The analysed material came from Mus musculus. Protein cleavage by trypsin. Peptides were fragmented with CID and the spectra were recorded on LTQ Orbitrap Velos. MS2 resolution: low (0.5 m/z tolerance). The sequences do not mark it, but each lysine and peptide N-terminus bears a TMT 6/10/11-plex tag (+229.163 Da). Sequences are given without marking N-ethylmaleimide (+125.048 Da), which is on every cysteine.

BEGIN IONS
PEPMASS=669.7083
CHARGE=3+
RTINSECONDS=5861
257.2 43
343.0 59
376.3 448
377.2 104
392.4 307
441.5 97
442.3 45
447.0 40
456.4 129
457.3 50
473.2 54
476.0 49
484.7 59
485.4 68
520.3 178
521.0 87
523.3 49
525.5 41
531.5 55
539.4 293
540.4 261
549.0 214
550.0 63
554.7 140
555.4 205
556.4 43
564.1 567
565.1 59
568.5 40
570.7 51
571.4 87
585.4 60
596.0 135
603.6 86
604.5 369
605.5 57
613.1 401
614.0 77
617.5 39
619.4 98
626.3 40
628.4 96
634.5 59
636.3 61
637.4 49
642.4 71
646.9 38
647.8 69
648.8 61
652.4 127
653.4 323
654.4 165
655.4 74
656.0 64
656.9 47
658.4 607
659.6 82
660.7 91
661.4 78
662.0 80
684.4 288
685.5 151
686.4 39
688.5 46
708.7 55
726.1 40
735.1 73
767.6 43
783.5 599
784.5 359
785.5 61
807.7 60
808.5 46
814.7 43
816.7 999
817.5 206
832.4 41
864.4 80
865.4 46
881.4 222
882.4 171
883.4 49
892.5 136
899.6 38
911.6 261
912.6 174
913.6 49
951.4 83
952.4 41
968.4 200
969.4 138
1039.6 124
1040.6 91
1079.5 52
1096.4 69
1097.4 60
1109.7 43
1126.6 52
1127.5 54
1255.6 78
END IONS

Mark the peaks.
376.3: y1, 539.4: y2, 653.4: y3, 881.4: y4, 441.5: y4++, 968.4: y5, 1096.4: y6, 549.0: y6++, 613.1: y7++, 571.4: b3, 684.4: b4, 783.5: b5, 392.4: b5++, 911.6: b6, 1039.6: b7, 520.3: b7++, 1126.6: b8, 564.1: b8++, 816.7: b11++, 636.3: y3-NH3, 864.4: y4-NH3, 951.4: y5-NH3, 1109.7: b8-NH3, 456.4: b2 or b6++, 377.2: y1 isotope, 654.4: y3 isotope, 685.5: b4 isotope, 784.5: b5 isotope, 865.4: y4-NH3 isotope, 912.6: b6 isotope, 952.4: y5-NH3 isotope, 969.4: y5 isotope, 1040.6: b7 isotope, 1097.4: y6 isotope

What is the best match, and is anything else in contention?
LLDLVQQSCNYK (very high)